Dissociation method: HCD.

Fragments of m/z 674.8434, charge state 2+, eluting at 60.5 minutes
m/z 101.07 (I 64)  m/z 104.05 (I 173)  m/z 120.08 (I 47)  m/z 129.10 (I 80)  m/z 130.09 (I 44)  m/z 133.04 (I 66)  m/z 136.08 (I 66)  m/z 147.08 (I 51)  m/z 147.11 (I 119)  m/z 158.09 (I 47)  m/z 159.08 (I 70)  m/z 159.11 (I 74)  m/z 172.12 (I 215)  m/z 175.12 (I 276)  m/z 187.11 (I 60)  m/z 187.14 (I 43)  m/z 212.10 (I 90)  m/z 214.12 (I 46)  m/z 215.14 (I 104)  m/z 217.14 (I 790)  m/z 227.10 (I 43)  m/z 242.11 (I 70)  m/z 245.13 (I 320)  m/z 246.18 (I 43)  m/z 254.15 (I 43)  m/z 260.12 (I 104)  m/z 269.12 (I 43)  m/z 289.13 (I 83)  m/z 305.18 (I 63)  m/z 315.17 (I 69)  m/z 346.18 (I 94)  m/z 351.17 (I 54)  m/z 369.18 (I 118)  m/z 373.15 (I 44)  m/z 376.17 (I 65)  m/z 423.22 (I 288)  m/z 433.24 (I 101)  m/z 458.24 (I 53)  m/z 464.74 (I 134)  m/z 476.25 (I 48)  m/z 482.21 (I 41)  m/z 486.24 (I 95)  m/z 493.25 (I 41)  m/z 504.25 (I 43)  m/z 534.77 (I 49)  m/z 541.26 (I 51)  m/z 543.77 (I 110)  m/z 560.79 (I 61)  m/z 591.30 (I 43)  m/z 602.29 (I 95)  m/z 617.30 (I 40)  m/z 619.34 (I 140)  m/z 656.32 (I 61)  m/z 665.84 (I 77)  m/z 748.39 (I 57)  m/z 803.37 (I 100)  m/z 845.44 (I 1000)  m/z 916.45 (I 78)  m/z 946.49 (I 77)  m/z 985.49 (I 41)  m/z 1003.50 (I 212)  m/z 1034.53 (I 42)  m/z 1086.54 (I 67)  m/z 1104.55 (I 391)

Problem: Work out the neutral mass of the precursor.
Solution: (m/z − 1.00728) × 2 = 1347.672 Da.

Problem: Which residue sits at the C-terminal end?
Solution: K, lysine.

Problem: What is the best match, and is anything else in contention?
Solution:
  MLTGTPESVQSAK	very high

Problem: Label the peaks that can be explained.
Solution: Q immonium at 101.07 | M immonium at 104.05 | y1-18 at 129.10 | y1-17 at 130.09 | y1 at 147.11 | TG internal at 159.08 | SV-28 internal at 159.11 | SV internal at 187.11 | LT-28 internal at 187.14 | LT internal at 215.14 | a2 at 217.14 | PE internal at 227.10 | TGT-18 internal at 242.11 | b2 at 245.13 | TGT internal at 260.12 | y3 at 305.18 | SVQ internal at 315.17 | b3 at 346.18 | y8^2 at 423.22 | y4 at 433.24 | y9-18^2 at 464.74 | a5 at 476.25 | b5-18 at 486.24 | y10-18^2 at 493.25 | b5 at 504.25 | PESVQ internal at 541.26 | y11-18^2 at 543.77 | y6 at 619.34 | parent-18^2 at 665.84 | y7 at 748.39 | y8 at 845.44 | b9 at 916.45 | y9 at 946.49 | y10-18 at 985.49 | y10 at 1003.50 | y11-18 at 1086.54 | y11 at 1104.55

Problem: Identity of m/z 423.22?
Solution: m/z 423.22 is due to y8^2, that is, the last 8 residues (PESVQSAK), charge 2+.

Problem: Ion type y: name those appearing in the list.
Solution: y1, y3, y4, y6, y7, y8, y9, y10 and y11.

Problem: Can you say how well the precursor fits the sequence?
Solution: Theoretical m/z = 674.8425, thus error = +1.4 ppm.

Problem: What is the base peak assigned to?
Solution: Ion: y8. m/z: 845.44. Corresponds to the last 8 residues (PESVQSAK), charge 1+.